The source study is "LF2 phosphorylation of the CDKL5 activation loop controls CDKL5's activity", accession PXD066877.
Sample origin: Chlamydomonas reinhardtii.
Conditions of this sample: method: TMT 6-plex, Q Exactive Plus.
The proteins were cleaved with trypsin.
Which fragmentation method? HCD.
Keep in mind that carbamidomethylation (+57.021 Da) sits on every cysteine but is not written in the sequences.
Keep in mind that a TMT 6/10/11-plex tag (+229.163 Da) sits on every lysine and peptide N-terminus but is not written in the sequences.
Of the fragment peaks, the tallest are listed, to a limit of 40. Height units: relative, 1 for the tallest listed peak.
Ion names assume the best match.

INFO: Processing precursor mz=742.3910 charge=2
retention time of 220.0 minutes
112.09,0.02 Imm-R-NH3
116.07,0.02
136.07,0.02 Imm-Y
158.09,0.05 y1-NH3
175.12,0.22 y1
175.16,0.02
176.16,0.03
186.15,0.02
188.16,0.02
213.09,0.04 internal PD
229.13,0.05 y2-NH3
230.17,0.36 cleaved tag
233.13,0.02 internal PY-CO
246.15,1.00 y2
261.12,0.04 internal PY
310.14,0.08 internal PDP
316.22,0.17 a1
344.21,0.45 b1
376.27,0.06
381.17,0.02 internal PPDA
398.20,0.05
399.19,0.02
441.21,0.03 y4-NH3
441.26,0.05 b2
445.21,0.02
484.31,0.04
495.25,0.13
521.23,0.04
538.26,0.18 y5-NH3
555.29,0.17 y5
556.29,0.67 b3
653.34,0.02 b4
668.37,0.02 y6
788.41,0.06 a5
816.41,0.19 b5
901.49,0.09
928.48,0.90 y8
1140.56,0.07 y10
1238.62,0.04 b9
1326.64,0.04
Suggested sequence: NPDPYLPPDAR (confidence 99%)
Mods: only the fixed ones
Intensity explained: 89%
Observed mass: 1482.767 Da